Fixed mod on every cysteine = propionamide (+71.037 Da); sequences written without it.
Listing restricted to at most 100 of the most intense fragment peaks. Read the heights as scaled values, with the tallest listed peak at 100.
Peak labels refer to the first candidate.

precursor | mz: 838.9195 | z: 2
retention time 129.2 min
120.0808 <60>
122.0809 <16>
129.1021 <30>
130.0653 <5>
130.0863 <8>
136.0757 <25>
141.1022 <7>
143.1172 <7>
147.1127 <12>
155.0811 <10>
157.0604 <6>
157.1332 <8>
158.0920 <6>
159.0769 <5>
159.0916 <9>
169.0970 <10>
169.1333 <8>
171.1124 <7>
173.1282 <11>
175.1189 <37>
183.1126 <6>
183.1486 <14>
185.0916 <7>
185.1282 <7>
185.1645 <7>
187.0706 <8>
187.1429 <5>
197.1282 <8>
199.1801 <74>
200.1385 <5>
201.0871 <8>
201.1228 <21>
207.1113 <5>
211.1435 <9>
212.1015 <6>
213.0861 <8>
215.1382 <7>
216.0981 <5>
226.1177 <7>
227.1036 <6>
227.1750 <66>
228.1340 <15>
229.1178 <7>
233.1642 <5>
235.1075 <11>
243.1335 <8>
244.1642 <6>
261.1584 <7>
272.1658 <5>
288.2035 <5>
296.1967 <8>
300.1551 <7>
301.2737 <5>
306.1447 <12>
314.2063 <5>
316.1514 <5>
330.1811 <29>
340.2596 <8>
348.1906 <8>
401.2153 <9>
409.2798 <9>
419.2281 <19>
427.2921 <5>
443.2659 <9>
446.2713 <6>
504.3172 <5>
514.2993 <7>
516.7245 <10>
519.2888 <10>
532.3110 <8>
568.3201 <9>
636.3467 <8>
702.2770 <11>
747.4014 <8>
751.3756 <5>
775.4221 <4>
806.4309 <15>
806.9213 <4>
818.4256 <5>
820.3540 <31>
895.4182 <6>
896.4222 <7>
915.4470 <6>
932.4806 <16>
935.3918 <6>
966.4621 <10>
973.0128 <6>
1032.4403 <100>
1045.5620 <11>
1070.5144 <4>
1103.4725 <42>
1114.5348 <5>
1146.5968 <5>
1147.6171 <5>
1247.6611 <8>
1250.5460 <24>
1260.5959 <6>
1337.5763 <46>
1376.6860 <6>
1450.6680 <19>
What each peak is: y1 +R = 175.1189, y5 = 820.3540, y6 +D = 935.3918, y7 +P = 1032.4403, y7++ = 516.7245, y8 +A = 1103.4725, y9 +F = 1250.5460, y10 +S = 1337.5763, y11 +I = 1450.6680, b2 +LI = 227.1750, b3 +I = 340.2596, b4 +S = 427.2921, y1-NH3 = 158.0920, b4-H2O = 409.2798, a2 = 199.1801, int. AP-CO = 141.1022, int. AP = 169.0970, int. IS-CO = 173.1282, int. IS-H2O = 183.1126, int. PD-CO = 185.0916, int. IS = 201.1228, int. SF-CO = 207.1113, int. PD = 213.0861, int. SF = 235.1075, int. IIS-H2O = 296.1967, int. SFA = 306.1447, int. IIS = 314.2063, int. ISF-H2O = 330.1811, int. ISF = 348.1906, int. ISFA = 419.2281, immonium F = 120.0808, immonium Y = 136.0757, immonium W = 159.0916
Candidate: LIISFAPDTW(diox)YYR
Match confidence: fairly high
PTMs: dioxidation on W10 | Formula: C81H113N17O22 | Theoretical neutral mass: 1675.8246 Da | Precursor error: -0.1 ppm | Matched intensity: 59% | Cleavages seen: 8 of 12 | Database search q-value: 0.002 | Neutral mass: 1675.824 Da

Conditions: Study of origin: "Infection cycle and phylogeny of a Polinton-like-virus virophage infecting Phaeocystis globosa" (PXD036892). The study isolates and characterises a virophage (PgVV-14T) that co-infects the alga Phaeocystis globosa together with the giant virus PgV-14T. Proteomics was done on purified viral particles, a virophage-only lysate, and infected versus control cells at early, middle and late infection (4, 6 and 8 h). Recorded for this sample: method: Q Exactive HF. Enzyme used for proteolysis: trypsin. The fragmentation method was HCD.